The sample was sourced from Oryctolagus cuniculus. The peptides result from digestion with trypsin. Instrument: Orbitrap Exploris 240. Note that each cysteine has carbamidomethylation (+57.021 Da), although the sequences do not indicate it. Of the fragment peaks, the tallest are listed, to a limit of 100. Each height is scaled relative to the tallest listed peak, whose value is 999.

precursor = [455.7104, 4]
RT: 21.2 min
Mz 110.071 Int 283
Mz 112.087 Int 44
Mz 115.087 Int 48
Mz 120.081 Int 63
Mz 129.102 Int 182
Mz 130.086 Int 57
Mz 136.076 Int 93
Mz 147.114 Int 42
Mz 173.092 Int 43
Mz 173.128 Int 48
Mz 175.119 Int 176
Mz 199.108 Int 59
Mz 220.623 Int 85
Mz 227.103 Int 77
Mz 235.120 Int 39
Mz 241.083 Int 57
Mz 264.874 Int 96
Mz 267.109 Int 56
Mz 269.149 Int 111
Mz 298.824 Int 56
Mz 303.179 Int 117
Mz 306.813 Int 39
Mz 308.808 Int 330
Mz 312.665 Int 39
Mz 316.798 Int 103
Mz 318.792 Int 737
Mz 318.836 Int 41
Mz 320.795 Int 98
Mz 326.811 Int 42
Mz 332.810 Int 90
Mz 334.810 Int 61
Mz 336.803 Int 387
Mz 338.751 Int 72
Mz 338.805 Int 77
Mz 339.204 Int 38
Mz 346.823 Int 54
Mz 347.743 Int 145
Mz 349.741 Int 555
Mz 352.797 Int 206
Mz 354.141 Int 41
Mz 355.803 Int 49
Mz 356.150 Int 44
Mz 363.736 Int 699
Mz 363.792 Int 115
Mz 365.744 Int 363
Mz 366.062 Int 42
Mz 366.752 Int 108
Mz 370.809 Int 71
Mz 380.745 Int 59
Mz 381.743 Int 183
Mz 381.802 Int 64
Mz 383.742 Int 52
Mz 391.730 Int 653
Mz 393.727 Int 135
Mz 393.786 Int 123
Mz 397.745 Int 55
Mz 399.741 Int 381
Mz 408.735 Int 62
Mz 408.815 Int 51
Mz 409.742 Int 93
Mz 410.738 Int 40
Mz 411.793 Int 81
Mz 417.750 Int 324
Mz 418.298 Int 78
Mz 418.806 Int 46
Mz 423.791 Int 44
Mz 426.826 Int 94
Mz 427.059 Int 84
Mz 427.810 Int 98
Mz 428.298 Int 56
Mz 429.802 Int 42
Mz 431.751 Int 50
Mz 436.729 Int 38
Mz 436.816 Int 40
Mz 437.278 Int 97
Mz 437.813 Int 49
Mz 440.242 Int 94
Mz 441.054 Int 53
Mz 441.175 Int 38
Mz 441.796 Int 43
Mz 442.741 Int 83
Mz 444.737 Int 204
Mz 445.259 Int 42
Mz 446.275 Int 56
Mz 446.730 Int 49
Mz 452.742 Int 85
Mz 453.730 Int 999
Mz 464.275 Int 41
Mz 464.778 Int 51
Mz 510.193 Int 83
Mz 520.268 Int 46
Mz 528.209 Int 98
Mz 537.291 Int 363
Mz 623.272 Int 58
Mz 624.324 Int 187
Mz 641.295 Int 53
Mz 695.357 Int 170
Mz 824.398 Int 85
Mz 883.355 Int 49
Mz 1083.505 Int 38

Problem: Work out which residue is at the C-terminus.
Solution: R (arginine).

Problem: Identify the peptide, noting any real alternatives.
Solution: LSEHSSPEEEASPHQR
Chance of being right: 0.99

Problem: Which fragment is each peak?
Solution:
110.071: H immonium
112.087: R-NH3 immonium
173.128: a2
175.119: y1
220.623: y3(2+)
269.149: y4(2+)
303.179: y2
312.665: y5(2+)
440.242: y3
520.268: y4-NH3
537.291: y4
623.272: b6-H2O
624.324: y5
641.295: b6
695.357: y6
824.398: y7